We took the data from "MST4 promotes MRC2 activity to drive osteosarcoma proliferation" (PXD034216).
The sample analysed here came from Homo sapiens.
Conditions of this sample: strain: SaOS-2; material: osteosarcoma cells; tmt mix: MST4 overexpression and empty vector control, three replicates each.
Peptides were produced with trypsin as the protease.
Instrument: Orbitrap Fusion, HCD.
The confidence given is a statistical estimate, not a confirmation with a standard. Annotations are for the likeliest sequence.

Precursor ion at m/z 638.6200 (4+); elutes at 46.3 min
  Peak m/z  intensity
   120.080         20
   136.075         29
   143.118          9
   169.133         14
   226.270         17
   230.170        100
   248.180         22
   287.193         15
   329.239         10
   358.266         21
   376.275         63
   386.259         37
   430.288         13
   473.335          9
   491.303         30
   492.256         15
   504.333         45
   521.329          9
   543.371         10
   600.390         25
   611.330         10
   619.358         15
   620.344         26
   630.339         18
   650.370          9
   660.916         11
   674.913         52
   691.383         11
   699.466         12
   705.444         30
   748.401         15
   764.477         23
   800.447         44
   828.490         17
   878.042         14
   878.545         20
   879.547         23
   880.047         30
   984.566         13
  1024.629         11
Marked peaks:
230.17	whole tag
376.28	y1
674.91	b8(2+)
491.30	y2
136.08	Imm-Y
620.34	y3
600.39	b4
358.27	y1-18
828.49	b6
748.40	y5
430.29	b2
699.47	b5
691.38	y4
543.37	b3
650.37	int(EYK(tmt))
Possible identities:
1. (tmt)-SLIGVEYK(tmt)PVSATGAEDK(tmt) [0.99]
Molecular formula: C106[13C]12H194N23[15N]3O35; Monoisotopic mass: 2550.4514 Da; Explained intensity: 47%; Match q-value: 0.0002; Protein: Bifunctional glutamate/proline--tRNA ligase (EPRS1, P07814); Position in protein: 944-961; Species: Homo sapiens